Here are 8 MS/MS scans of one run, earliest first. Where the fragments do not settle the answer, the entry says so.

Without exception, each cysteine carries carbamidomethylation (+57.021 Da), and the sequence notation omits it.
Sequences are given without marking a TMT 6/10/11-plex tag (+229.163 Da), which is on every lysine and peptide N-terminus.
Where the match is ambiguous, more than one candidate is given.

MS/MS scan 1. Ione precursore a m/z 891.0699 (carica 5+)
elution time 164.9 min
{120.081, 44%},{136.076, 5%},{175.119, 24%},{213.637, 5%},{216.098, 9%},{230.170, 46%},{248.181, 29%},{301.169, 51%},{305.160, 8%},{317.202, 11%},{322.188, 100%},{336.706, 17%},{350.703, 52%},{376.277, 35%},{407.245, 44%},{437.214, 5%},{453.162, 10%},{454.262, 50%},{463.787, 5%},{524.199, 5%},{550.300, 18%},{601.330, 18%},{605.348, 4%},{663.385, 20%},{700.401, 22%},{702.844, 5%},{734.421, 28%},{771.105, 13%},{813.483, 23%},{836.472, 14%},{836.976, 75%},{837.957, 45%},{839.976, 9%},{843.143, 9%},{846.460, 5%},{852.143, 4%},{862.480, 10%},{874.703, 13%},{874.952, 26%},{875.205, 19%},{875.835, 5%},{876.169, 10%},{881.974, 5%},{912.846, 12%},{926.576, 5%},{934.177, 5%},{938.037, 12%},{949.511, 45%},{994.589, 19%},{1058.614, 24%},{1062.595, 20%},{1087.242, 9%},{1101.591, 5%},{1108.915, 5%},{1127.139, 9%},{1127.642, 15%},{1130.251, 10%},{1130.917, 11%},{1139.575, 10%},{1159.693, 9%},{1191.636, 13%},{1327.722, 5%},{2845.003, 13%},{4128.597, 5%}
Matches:
#1 SHFVLIAGEPLREPVIQHGPFVM(+15.99)NTNEEISQAILDFR with an M+2 precursor, 0.65
#2 SHFVLIAGEPLREPVIQHGPFVM(+15.99)N(+0.98)TNEEISQAILDFR with an M+1 precursor, 0.15
#3 SHFVLIAGEPLREPVIQHGP(+15.99)FVMNTNEEISQAILDFR with an M+2 precursor, 0.10
#4 SHFVLIAGEPLREPVIQHGPFVM(+15.99)NTN(+0.98)EEISQAILDFR with an M+1 precursor, 0.05
Interpreted peaks (best match):
{120.081, 44%} (imm. F),{136.076, 5%} (?),{175.119, 24%} (y1),{213.637, 5%} (?),{216.098, 9%} (internal NT),{230.170, 46%} (tag ion),{248.181, 29%} (?),{301.169, 51%} (b3^2),{305.160, 8%} (y2-17),{317.202, 11%} (b1),{322.188, 100%} (y2),{336.706, 17%} (?),{350.703, 52%} (b4^2),{376.277, 35%} (?),{407.245, 44%} (b5^2),{437.214, 5%} (y3),{453.162, 10%} (?),{454.262, 50%} (b2),{463.787, 5%} (b6^2),{524.199, 5%} (?),{550.300, 18%} (y4),{601.330, 18%} (b3),{605.348, 4%} (?),{663.385, 20%} (y5),{700.401, 22%} (b4),{702.844, 5%} (?),{734.421, 28%} (y6),{771.105, 13%} (?),{813.483, 23%} (b5),{836.472, 14%} (?),{836.976, 75%} (?),{837.957, 45%} (?),{839.976, 9%} (b13^2),{843.143, 9%} (?),{846.460, 5%} (?),{852.143, 4%} (b21^3),{862.480, 10%} (y7),{874.703, 13%} (?),{874.952, 26%} (?),{875.205, 19%} (?),{875.835, 5%} (?),{876.169, 10%} (?),{881.974, 5%} (?),{912.846, 12%} (?),{926.576, 5%} (?),{934.177, 5%} (b23^3),{938.037, 12%} (b15^2),{949.511, 45%} (y8),{994.589, 19%} (b16^2),{1058.614, 24%} (b17^2),{1062.595, 20%} (y9),{1087.242, 9%} (?),{1101.591, 5%} (?),{1108.915, 5%} (?),{1127.139, 9%} (b18^2),{1127.642, 15%} (b18^2 13C),{1130.251, 10%} (?),{1130.917, 11%} (?),{1139.575, 10%} (?),{1159.693, 9%} (?),{1191.636, 13%} (y10),{1327.722, 5%} (?),{2845.003, 13%} (?),{4128.597, 5%} (?)

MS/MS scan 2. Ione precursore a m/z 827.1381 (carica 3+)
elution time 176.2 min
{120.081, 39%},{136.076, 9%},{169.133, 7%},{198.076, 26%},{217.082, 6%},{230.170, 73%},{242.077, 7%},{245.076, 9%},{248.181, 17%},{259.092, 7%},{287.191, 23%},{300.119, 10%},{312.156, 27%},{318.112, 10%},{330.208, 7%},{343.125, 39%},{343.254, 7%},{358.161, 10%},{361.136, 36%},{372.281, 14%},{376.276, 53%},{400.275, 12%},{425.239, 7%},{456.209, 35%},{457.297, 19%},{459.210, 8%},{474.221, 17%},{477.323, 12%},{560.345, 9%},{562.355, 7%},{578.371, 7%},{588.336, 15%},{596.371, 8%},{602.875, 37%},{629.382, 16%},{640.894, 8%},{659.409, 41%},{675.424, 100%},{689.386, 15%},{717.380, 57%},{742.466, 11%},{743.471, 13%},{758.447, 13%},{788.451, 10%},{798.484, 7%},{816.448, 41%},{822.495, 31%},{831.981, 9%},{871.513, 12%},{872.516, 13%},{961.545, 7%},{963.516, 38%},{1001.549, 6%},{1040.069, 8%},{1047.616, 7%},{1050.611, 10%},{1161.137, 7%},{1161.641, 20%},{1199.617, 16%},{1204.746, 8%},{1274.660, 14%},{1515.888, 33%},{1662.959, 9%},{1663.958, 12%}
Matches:
#1 GLGMEVFPVDLIYRPWK with an M+1 precursor, 0.99
Bonds covered: 11 of 16; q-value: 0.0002
Interpreted peaks:
{120.081, 39%} (imm. F),{136.076, 9%} (imm. Y),{169.133, 7%} (?),{198.076, 26%} (?),{217.082, 6%} (?),{230.170, 73%} (tag ion),{242.077, 7%} (?),{245.076, 9%} (?),{248.181, 17%} (?),{259.092, 7%} (?),{287.191, 23%} (b1),{300.119, 10%} (?),{312.156, 27%} (internal PVD),{318.112, 10%} (internal GME),{330.208, 7%} (y3^2),{343.125, 39%} (?),{343.254, 7%} (?),{358.161, 10%} (?),{361.136, 36%} (?),{372.281, 14%} (a2),{376.276, 53%} (y1),{400.275, 12%} (b2),{425.239, 7%} (internal PVDL),{456.209, 35%} (?),{457.297, 19%} (b3),{459.210, 8%} (?),{474.221, 17%} (?),{477.323, 12%} (?),{560.345, 9%} (a4),{562.355, 7%} (y2),{578.371, 7%} (?),{588.336, 15%} (b4),{596.371, 8%} (?),{602.875, 37%} (y7^2),{629.382, 16%} (?),{640.894, 8%} (?),{659.409, 41%} (y3),{675.424, 100%} (?),{689.386, 15%} (a5),{717.380, 57%} (b5),{742.466, 11%} (?),{743.471, 13%} (?),{758.447, 13%} (y10^2),{788.451, 10%} (a6),{798.484, 7%} (y4-17),{816.448, 41%} (b6),{822.495, 31%} (?),{831.981, 9%} (y11^2),{871.513, 12%} (?),{872.516, 13%} (y12-18^2),{961.545, 7%} (y5-17),{963.516, 38%} (b7),{1001.549, 6%} (?),{1040.069, 8%} (y15^2),{1047.616, 7%} (?),{1050.611, 10%} (?),{1161.137, 7%} (?),{1161.641, 20%} (?),{1199.617, 16%} (?),{1204.746, 8%} (y7),{1274.660, 14%} (b10),{1515.888, 33%} (y10),{1662.959, 9%} (y11),{1663.958, 12%} (y11 13C)

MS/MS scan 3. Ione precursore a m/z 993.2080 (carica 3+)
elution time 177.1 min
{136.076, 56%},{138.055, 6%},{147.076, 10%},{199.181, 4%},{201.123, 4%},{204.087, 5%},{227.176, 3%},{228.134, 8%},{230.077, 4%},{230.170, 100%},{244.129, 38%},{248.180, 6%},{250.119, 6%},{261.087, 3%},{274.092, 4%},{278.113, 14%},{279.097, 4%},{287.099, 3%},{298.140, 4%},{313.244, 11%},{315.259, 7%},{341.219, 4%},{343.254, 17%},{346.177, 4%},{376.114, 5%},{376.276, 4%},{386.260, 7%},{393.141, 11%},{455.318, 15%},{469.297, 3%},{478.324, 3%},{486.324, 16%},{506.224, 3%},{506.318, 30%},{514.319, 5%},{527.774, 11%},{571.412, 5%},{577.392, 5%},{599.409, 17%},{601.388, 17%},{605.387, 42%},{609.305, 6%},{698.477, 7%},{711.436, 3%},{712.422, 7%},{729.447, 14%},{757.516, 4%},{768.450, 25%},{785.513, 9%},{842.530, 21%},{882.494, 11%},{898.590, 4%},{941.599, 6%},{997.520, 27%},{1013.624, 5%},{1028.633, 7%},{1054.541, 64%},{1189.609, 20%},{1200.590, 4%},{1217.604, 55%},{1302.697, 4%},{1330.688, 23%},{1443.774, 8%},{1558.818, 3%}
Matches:
#1 LYVYNDGYLLNYDLSVLQKPQ with an M+1 precursor, 0.90
#2 LYVYNDGYLLN(+0.98)YDLSVLQKPQ, 0.10
Deamidation and a 13C precursor both add about 1 Da.
Bonds covered: 17 of 20; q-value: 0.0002
Interpreted peaks (best match):
{136.076, 56%} (imm. Y),{138.055, 6%} (?),{147.076, 10%} (y1),{199.181, 4%} (internal LL-28),{201.123, 4%} (internal LS),{204.087, 5%} (?),{227.176, 3%} (internal LL),{228.134, 8%} (internal LN),{230.077, 4%} (internal ND),{230.170, 100%} (tag ion),{244.129, 38%} (y2),{248.180, 6%} (?),{250.119, 6%} (internal YN-28),{261.087, 3%} (?),{274.092, 4%} (?),{278.113, 14%} (internal YN),{279.097, 4%} (internal YD),{287.099, 3%} (internal NDG),{298.140, 4%} (?),{313.244, 11%} (?),{315.259, 7%} (a1),{341.219, 4%} (internal LLN),{343.254, 17%} (b1),{346.177, 4%} (?),{376.114, 5%} (?),{376.276, 4%} (?),{386.260, 7%} (?),{393.141, 11%} (internal YND),{455.318, 15%} (internal KP),{469.297, 3%} (?),{478.324, 3%} (a2),{486.324, 16%} (internal QK),{506.224, 3%} (internal LNYD),{506.318, 30%} (b2),{514.319, 5%} (?),{527.774, 11%} (?),{571.412, 5%} (?),{577.392, 5%} (a3),{599.409, 17%} (internal LQK),{601.388, 17%} (y3),{605.387, 42%} (b3),{609.305, 6%} (?),{698.477, 7%} (internal VLQK),{711.436, 3%} (y4-18),{712.422, 7%} (y4-17),{729.447, 14%} (y4),{757.516, 4%} (?),{768.450, 25%} (b4),{785.513, 9%} (?),{842.530, 21%} (y5),{882.494, 11%} (b5),{898.590, 4%} (?),{941.599, 6%} (y6),{997.520, 27%} (b6),{1013.624, 5%} (?),{1028.633, 7%} (y7),{1054.541, 64%} (b7),{1189.609, 20%} (a8),{1200.590, 4%} (?),{1217.604, 55%} (b8),{1302.697, 4%} (a9),{1330.688, 23%} (b9),{1443.774, 8%} (b10),{1558.818, 3%} (?)

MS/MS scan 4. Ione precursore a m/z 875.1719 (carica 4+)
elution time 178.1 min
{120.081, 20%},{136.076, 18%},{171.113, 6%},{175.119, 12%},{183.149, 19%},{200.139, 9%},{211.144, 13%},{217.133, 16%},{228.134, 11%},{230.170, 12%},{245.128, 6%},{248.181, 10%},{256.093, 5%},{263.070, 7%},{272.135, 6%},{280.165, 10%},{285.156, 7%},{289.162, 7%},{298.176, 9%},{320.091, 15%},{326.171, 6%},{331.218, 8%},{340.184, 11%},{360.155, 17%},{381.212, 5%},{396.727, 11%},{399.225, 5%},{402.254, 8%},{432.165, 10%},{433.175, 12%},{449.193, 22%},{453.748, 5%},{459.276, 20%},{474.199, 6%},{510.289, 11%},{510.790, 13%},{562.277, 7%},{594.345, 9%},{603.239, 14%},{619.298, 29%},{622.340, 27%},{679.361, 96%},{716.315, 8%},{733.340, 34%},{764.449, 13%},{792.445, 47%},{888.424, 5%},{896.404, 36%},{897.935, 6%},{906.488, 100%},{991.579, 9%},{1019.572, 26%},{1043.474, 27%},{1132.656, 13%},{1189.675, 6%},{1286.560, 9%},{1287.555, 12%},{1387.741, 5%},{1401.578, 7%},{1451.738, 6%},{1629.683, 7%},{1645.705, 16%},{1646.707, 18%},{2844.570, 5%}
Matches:
#1 TAGYGINILGM(+15.99)DPLSTPFDNEFYNGLCNR with an M+3 precursor, 0.95
Bonds covered: 22 of 28; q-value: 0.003
Interpreted peaks:
{120.081, 20%} (imm. F),{136.076, 18%} (imm. Y),{171.113, 6%} (internal GI),{175.119, 12%} (y1),{183.149, 19%} (internal PL-28),{200.139, 9%} (internal IN-28),{211.144, 13%} (internal PL),{217.133, 16%} (internal PF-28),{228.134, 11%} (internal IN),{230.170, 12%} (tag ion),{245.128, 6%} (internal PF),{248.181, 10%} (?),{256.093, 5%} (?),{263.070, 7%} (internal M(+15.99)D),{272.135, 6%} (y2-17),{280.165, 10%} (internal PLS-18),{285.156, 7%} (internal GIN),{289.162, 7%} (y2),{298.176, 9%} (internal PLS),{320.091, 15%} (internal GM(+15.99)D),{326.171, 6%} (internal DPL),{331.218, 8%} (b1),{340.184, 11%} (?),{360.155, 17%} (internal PFD),{381.212, 5%} (?),{396.727, 11%} (?),{399.225, 5%} (internal PLST),{402.254, 8%} (b2),{432.165, 10%} (y3-17),{433.175, 12%} (internal LGM(+15.99)D),{449.193, 22%} (y3),{453.748, 5%} (?),{459.276, 20%} (b3),{474.199, 6%} (internal PFDN),{510.289, 11%} (?),{510.790, 13%} (?),{562.277, 7%} (y4),{594.345, 9%} (a4),{603.239, 14%} (internal PFDNE),{619.298, 29%} (y5),{622.340, 27%} (b4),{679.361, 96%} (b5),{716.315, 8%} (y6-17),{733.340, 34%} (y6),{764.449, 13%} (a6),{792.445, 47%} (b6),{888.424, 5%} (?),{896.404, 36%} (y7),{897.935, 6%} (?),{906.488, 100%} (b7),{991.579, 9%} (a8),{1019.572, 26%} (b8),{1043.474, 27%} (y8),{1132.656, 13%} (b9),{1189.675, 6%} (b10),{1286.560, 9%} (y10),{1287.555, 12%} (y10 13C),{1387.741, 5%} (b12-64),{1401.578, 7%} (y11),{1451.738, 6%} (b12),{1629.683, 7%} (?),{1645.705, 16%} (y13),{1646.707, 18%} (y13 13C),{2844.570, 5%} (?)

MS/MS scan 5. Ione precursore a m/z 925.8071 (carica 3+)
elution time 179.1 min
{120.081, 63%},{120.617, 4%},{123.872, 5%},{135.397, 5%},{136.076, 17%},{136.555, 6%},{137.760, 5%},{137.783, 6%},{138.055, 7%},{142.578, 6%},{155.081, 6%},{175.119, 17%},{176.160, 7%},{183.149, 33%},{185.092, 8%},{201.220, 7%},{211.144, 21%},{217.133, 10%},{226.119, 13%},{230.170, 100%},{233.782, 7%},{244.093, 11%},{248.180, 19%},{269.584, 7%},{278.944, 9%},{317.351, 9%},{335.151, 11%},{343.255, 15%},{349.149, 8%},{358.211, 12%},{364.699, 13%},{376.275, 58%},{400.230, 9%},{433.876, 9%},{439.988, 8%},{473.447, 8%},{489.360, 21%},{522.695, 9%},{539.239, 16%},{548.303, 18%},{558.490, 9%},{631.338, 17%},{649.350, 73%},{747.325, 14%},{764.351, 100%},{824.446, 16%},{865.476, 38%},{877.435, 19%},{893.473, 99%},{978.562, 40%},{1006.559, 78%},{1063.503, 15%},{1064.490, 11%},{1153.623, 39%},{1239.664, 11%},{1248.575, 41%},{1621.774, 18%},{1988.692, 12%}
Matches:
#1 FGNTPFLFPLYGQGEIPQGFCR with an M+1 precursor, 0.99
Bonds covered: 12 of 21; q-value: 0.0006
Interpreted peaks:
{120.081, 63%} (imm. F),{120.617, 4%} (?),{123.872, 5%} (?),{135.397, 5%} (?),{136.076, 17%} (imm. Y),{136.555, 6%} (?),{137.760, 5%} (?),{137.783, 6%} (?),{138.055, 7%} (?),{142.578, 6%} (?),{155.081, 6%} (?),{175.119, 17%} (y1),{176.160, 7%} (?),{183.149, 33%} (internal PL-28),{185.092, 8%} (?),{201.220, 7%} (?),{211.144, 21%} (internal PL),{217.133, 10%} (?),{226.119, 13%} (internal PQ),{230.170, 100%} (tag ion),{233.782, 7%} (?),{244.093, 11%} (?),{248.180, 19%} (?),{269.584, 7%} (?),{278.944, 9%} (?),{317.351, 9%} (?),{335.151, 11%} (y2),{343.255, 15%} (?),{349.149, 8%} (internal YGQ),{358.211, 12%} (internal PFL),{364.699, 13%} (?),{376.275, 58%} (?),{400.230, 9%} (?),{433.876, 9%} (?),{439.988, 8%} (?),{473.447, 8%} (?),{489.360, 21%} (?),{522.695, 9%} (?),{539.239, 16%} (y4),{548.303, 18%} (b3),{558.490, 9%} (?),{631.338, 17%} (b4-18),{649.350, 73%} (b4),{747.325, 14%} (y6-17),{764.351, 100%} (y6),{824.446, 16%} (?),{865.476, 38%} (a6),{877.435, 19%} (y7),{893.473, 99%} (b6),{978.562, 40%} (a7),{1006.559, 78%} (b7),{1063.503, 15%} (y9),{1064.490, 11%} (?),{1153.623, 39%} (b8),{1239.664, 11%} (?),{1248.575, 41%} (y11),{1621.774, 18%} (y14),{1988.692, 12%} (?)

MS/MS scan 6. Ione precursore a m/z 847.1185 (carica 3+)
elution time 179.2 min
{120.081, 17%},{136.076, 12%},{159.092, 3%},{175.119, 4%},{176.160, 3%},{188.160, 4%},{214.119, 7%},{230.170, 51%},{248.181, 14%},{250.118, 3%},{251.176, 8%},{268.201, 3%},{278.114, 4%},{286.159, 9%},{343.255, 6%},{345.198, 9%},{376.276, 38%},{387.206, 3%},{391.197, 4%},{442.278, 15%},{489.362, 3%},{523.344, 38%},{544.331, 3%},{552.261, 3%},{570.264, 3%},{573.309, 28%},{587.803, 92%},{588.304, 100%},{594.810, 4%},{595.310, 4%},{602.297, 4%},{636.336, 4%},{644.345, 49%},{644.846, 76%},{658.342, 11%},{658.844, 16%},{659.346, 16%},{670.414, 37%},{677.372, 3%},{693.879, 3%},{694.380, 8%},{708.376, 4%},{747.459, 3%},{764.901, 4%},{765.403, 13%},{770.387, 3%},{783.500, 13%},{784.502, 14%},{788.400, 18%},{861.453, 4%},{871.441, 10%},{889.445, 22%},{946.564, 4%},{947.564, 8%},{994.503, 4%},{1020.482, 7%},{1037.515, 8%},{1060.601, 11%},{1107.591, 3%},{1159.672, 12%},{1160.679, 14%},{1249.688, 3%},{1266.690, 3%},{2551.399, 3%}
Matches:
#1 DLDSQTMM(+15.99)VLVNYIFFK with an M+1 precursor, 0.95
Bonds covered: 12 of 16; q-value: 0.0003
Interpreted peaks:
{120.081, 17%} (imm. F),{136.076, 12%} (imm. Y),{159.092, 3%} (?),{175.119, 4%} (?),{176.160, 3%} (?),{188.160, 4%} (?),{214.119, 7%} (?),{230.170, 51%} (tag ion),{248.181, 14%} (?),{250.118, 3%} (?),{251.176, 8%} (?),{268.201, 3%} (?),{278.114, 4%} (?),{286.159, 9%} (?),{343.255, 6%} (?),{345.198, 9%} (b1),{376.276, 38%} (y1),{387.206, 3%} (?),{391.197, 4%} (internal NYI),{442.278, 15%} (?),{489.362, 3%} (?),{523.344, 38%} (y2),{544.331, 3%} (?),{552.261, 3%} (?),{570.264, 3%} (?),{573.309, 28%} (b3),{587.803, 92%} (?),{588.304, 100%} (?),{594.810, 4%} (?),{595.310, 4%} (?),{602.297, 4%} (?),{636.336, 4%} (?),{644.345, 49%} (?),{644.846, 76%} (?),{658.342, 11%} (?),{658.844, 16%} (?),{659.346, 16%} (?),{670.414, 37%} (y3),{677.372, 3%} (?),{693.879, 3%} (?),{694.380, 8%} (?),{708.376, 4%} (?),{747.459, 3%} (?),{764.901, 4%} (?),{765.403, 13%} (?),{770.387, 3%} (b5-18),{783.500, 13%} (y4),{784.502, 14%} (y4 13C),{788.400, 18%} (b5),{861.453, 4%} (a6),{871.441, 10%} (b6-18),{889.445, 22%} (b6),{946.564, 4%} (y5),{947.564, 8%} (y5 13C),{994.503, 4%} (?),{1020.482, 7%} (b7),{1037.515, 8%} (?),{1060.601, 11%} (y6),{1107.591, 3%} (?),{1159.672, 12%} (y7),{1160.679, 14%} (y7 13C),{1249.688, 3%} (?),{1266.690, 3%} (?),{2551.399, 3%} (?)

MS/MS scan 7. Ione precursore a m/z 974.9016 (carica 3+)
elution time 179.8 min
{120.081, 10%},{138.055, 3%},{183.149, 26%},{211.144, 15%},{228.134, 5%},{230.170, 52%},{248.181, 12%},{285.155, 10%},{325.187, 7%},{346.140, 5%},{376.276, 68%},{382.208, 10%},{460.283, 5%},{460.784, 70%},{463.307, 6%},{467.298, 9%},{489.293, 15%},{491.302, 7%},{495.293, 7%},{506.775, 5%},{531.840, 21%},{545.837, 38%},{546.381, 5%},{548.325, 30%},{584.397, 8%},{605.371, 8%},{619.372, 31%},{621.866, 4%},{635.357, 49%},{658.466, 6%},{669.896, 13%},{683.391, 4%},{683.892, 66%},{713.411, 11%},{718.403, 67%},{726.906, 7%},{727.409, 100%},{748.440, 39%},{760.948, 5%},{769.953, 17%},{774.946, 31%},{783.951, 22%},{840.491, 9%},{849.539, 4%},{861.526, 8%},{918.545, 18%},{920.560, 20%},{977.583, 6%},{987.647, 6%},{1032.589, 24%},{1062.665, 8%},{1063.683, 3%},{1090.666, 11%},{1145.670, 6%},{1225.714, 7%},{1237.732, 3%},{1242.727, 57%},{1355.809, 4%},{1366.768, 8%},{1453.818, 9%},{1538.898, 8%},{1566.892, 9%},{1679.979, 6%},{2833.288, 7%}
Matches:
#1 AKFDGIFESLLPINGLLSGDK with an M+1 precursor, 0.99
Bonds covered: 18 of 20; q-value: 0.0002
Interpreted peaks:
{120.081, 10%} (imm. F),{138.055, 3%} (?),{183.149, 26%} (internal LP-28),{211.144, 15%} (internal LP),{228.134, 5%} (internal IN),{230.170, 52%} (tag ion),{248.181, 12%} (?),{285.155, 10%} (internal ING),{325.187, 7%} (internal PIN),{346.140, 5%} (?),{376.276, 68%} (y1),{382.208, 10%} (internal PING),{460.283, 5%} (?),{460.784, 70%} (b4^2),{463.307, 6%} (?),{467.298, 9%} (?),{489.293, 15%} (b5^2),{491.302, 7%} (y2),{495.293, 7%} (internal PINGL),{506.775, 5%} (?),{531.840, 21%} (?),{545.837, 38%} (b6^2),{546.381, 5%} (?),{548.325, 30%} (y3),{584.397, 8%} (?),{605.371, 8%} (?),{619.372, 31%} (b7^2),{621.866, 4%} (y10^2),{635.357, 49%} (y4),{658.466, 6%} (b2),{669.896, 13%} (y11-17^2),{683.391, 4%} (?),{683.892, 66%} (b8^2),{713.411, 11%} (?),{718.403, 67%} (b9-18^2),{726.906, 7%} (?),{727.409, 100%} (b9^2),{748.440, 39%} (y5),{760.948, 5%} (?),{769.953, 17%} (y13-17^2),{774.946, 31%} (b10-18^2),{783.951, 22%} (b10^2),{840.491, 9%} (b11^2),{849.539, 4%} (?),{861.526, 8%} (y6),{918.545, 18%} (y7),{920.560, 20%} (b4),{977.583, 6%} (b5),{987.647, 6%} (?),{1032.589, 24%} (y8),{1062.665, 8%} (a6),{1063.683, 3%} (?),{1090.666, 11%} (b6),{1145.670, 6%} (y9),{1225.714, 7%} (?),{1237.732, 3%} (b7),{1242.727, 57%} (y10),{1355.809, 4%} (y11),{1366.768, 8%} (b8),{1453.818, 9%} (b9),{1538.898, 8%} (y13-17),{1566.892, 9%} (b10),{1679.979, 6%} (b11),{2833.288, 7%} (?)

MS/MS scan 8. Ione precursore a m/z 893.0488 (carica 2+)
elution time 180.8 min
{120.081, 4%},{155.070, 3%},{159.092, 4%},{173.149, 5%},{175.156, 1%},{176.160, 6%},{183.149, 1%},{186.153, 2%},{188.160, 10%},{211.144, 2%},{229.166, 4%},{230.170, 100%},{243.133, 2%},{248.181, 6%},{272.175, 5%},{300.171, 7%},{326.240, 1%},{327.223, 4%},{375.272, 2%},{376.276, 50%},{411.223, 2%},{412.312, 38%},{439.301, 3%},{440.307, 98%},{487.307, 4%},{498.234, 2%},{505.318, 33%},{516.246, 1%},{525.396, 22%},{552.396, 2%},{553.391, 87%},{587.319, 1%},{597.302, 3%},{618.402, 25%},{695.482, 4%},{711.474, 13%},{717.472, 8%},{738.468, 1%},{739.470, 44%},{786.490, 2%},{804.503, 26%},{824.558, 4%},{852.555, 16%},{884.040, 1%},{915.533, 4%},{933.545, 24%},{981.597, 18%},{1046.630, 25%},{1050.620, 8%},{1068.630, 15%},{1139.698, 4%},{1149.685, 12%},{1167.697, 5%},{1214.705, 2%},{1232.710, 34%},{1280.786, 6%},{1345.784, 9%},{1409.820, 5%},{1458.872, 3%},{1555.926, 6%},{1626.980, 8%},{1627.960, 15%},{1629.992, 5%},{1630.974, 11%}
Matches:
#1 PLIWIESVIEK, 0.99
Bonds covered: 10 of 10; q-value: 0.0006
Interpreted peaks:
{120.081, 4%} (?),{155.070, 3%} (?),{159.092, 4%} (imm. W),{173.149, 5%} (?),{175.156, 1%} (?),{176.160, 6%} (?),{183.149, 1%} (?),{186.153, 2%} (?),{188.160, 10%} (?),{211.144, 2%} (?),{229.166, 4%} (?),{230.170, 100%} (tag ion),{243.133, 2%} (internal IE),{248.181, 6%} (?),{272.175, 5%} (internal IW-28),{300.171, 7%} (internal IW),{326.240, 1%} (?),{327.223, 4%} (b1),{375.272, 2%} (?),{376.276, 50%} (y1),{411.223, 2%} (?),{412.312, 38%} (a2),{439.301, 3%} (?),{440.307, 98%} (b2),{487.307, 4%} (y2-18),{498.234, 2%} (?),{505.318, 33%} (y2),{516.246, 1%} (internal WIES),{525.396, 22%} (a3),{552.396, 2%} (?),{553.391, 87%} (b3),{587.319, 1%} (?),{597.302, 3%} (?),{618.402, 25%} (y3),{695.482, 4%} (?),{711.474, 13%} (a4),{717.472, 8%} (y4),{738.468, 1%} (?),{739.470, 44%} (b4),{786.490, 2%} (y5-18),{804.503, 26%} (y5),{824.558, 4%} (a5),{852.555, 16%} (b5),{884.040, 1%} (prec-18^2),{915.533, 4%} (y6-18),{933.545, 24%} (y6),{981.597, 18%} (b6),{1046.630, 25%} (y7),{1050.620, 8%} (b7-18),{1068.630, 15%} (b7),{1139.698, 4%} (a8),{1149.685, 12%} (b8-18),{1167.697, 5%} (b8),{1214.705, 2%} (y8-18),{1232.710, 34%} (y8),{1280.786, 6%} (b9),{1345.784, 9%} (y9),{1409.820, 5%} (b10),{1458.872, 3%} (y10),{1555.926, 6%} (?),{1626.980, 8%} (?),{1627.960, 15%} (?),{1629.992, 5%} (?),{1630.974, 11%} (?)

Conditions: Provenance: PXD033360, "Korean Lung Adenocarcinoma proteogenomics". The sample analysed here came from Homo sapiens. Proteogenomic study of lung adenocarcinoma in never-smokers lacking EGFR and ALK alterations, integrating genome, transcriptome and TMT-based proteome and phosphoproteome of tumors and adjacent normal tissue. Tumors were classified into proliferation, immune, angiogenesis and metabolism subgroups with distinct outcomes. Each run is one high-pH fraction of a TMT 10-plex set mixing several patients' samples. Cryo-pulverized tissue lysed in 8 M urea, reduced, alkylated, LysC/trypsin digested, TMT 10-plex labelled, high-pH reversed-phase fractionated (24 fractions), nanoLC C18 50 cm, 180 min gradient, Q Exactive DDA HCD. Recorded for this sample: material: lung tissue; clinical group: never-smoker lung adenocarcinoma without EGFR or ALK alteration; extract: tryptic peptides, high-pH reversed-phase fraction, global proteome; fraction: 2. The protease used was trypsin. Setup: Q Exactive, HCD.